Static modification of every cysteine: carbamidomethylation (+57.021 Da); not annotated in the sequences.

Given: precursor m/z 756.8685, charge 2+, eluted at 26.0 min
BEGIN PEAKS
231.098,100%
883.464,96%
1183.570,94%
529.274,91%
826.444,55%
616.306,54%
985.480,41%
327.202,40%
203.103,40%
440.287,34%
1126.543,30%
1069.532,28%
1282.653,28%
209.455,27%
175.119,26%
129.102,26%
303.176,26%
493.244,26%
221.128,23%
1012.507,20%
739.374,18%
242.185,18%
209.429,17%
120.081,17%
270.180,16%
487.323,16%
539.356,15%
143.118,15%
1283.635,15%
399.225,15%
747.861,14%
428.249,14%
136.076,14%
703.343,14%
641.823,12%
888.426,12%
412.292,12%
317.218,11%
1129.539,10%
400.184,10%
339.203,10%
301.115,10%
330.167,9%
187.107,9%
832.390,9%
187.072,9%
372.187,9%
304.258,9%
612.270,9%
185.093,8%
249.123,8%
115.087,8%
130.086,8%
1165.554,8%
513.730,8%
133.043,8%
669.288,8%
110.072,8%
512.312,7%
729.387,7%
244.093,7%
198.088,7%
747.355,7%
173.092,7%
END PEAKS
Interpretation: TEVGGGEGPLSPEQR [0.99]
Mods: none
Molecular formula: C62H101N19O25
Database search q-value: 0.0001
Protein match: Poly(ADP-ribose) polymerase and DNA-Ligase Zn-finger region domain-containing protein (TGGT1_293510, S7UHM3)
Neutral mass: 1511.722 Da
Ions assigned:
ion	m/z
y1	175.119
int SP	185.093
int GE	187.072
a2	203.103
b2	231.098
int GGE	244.093
int GGGE	301.115
y2	303.176
b3	330.167
y4	529.274
y5	616.306
y13 2+	641.823
b8-H2O	669.288
y6	729.387
parent-H2O 2+	747.861
y7	826.444
y8	883.464
y9	1012.507
y10	1069.532
y11	1126.543
y12-H2O	1165.554
y12	1183.570

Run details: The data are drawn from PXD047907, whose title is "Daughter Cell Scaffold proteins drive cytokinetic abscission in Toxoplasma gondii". Sample from Toxoplasma gondii GT1. The protease used was trypsin. MS/MS acquired on Q Exactive.